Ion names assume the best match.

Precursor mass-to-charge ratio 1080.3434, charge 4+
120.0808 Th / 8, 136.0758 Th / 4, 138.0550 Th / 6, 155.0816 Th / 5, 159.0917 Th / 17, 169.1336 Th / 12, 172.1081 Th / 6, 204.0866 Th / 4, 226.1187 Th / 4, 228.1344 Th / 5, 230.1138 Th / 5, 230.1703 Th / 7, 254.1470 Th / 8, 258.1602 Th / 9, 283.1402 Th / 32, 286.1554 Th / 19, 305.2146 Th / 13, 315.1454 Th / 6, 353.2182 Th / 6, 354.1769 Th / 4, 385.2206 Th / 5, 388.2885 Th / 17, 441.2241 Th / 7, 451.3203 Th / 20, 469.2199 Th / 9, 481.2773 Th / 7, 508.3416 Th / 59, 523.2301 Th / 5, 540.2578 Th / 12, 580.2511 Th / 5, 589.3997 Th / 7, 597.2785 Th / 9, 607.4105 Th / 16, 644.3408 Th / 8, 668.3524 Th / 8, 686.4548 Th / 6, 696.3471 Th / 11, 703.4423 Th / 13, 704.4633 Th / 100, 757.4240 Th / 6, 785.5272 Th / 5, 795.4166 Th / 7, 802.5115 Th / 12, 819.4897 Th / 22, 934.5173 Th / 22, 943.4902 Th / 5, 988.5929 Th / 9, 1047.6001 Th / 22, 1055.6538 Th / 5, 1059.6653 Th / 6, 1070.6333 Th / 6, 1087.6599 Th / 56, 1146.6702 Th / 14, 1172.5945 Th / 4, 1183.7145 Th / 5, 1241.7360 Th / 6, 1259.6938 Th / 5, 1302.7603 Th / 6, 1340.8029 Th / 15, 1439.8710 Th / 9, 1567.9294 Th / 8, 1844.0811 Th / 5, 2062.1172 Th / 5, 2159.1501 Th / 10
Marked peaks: F immonium (120.0808) | Y immonium (136.0758) | int PG (155.0816) | W immonium (159.0917) | int APG (226.1187) | int VQ (228.1344) | int TQ (230.1138) | a2+ (258.1602) | int PGQ (283.1402) | b2+ (286.1554) | tag ion (305.2146) | int QW (315.1454) | int PGVV (353.2182) | int APGQ (354.1769) | b3+ (385.2206) | y1+ (451.3203) | int PGQW (469.2199) | int PGVVQ (481.2773) | y2+ (508.3416) | int PGQWA (540.2578) | y3-H2O+ (589.3997) | int PGQWAG (597.2785) | y3+ (607.4105) | int PGVVQY (644.3408) | y4-H2O+ (686.4548) | int NGVK[TMTpro] (703.4423) | y4+ (704.4633) | y5+ (819.4897) | y6+ (934.5173) | y7+ (1047.6001) | a7+ (1059.6653) | b7-NH3+ (1070.6333) | b7+ (1087.6599) | y8+ (1146.6702) | b9+ (1241.7360) | y10+ (1302.7603) | b10+ (1340.8029) | b11+ (1439.8710) | b12+ (1567.9294) | b14+ (1844.0811)
Peptide: VWVNGVK[TMTpro]PGVVQYLGETQFAPGQWAGVVLDDPVGK[TMTpro]
Conf.: very strong, 98%
Competing matches: none close
Elemental formula: C189[13C]14H311N45[15N]4O54; Monoisotopic mass: 4317.3447 Da; Bond coverage: 17 of 34; Taxon: Rattus norvegicus; Observed mass: 4317.344 Da; Order taken from the database: V1-W2, N4-K7, P8-G9, Y13-L14, G15-A25, G26-V27

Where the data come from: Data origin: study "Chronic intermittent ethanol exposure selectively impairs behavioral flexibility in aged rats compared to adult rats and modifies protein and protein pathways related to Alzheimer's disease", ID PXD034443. This one is from Rattus norvegicus. Experimental condition: material: hippocampus; time: young adult (8 weeks old at start); tmt mix: ethanol gavage and water gavage rats; fraction: 10. The enzyme used for digestion was trypsin. Acquired on Q Exactive HF.